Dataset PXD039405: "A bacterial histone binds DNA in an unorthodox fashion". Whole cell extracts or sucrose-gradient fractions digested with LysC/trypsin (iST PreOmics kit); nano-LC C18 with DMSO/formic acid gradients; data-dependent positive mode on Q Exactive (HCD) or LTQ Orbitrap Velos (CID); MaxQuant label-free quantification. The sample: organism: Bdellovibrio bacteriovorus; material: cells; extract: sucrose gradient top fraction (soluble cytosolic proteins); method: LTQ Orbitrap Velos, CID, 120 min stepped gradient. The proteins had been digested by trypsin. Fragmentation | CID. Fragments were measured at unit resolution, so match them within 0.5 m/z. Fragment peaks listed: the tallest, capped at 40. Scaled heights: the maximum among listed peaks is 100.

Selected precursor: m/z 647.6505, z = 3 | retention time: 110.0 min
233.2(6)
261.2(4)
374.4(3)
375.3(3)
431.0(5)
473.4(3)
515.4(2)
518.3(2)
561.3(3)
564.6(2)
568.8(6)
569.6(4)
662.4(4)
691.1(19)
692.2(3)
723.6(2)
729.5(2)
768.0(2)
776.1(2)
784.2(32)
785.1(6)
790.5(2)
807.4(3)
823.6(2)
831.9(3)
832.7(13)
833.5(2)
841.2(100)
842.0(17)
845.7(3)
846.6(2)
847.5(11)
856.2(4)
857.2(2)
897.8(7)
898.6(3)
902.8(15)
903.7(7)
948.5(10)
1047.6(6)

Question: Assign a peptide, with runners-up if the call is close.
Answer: M[Oxidation]INWDEFEHIHVINK, probability 99%

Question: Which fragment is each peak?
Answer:
233.2 a(2)+
374.4 y(3)+
431.0 y(7)++
473.4 y(4)+
561.3 b(4)+
568.8 y(9)++
691.1 y(11)++
723.6 y(6)+
784.2 y(12)++
832.7 b(13)-NH3++ or y(13)-NH3++
841.2 y(13)++ or b(13)++

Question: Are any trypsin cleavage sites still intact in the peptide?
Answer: No missed cleavages.

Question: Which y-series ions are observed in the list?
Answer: y3, y4, y6, y7, y9, y11 and y12.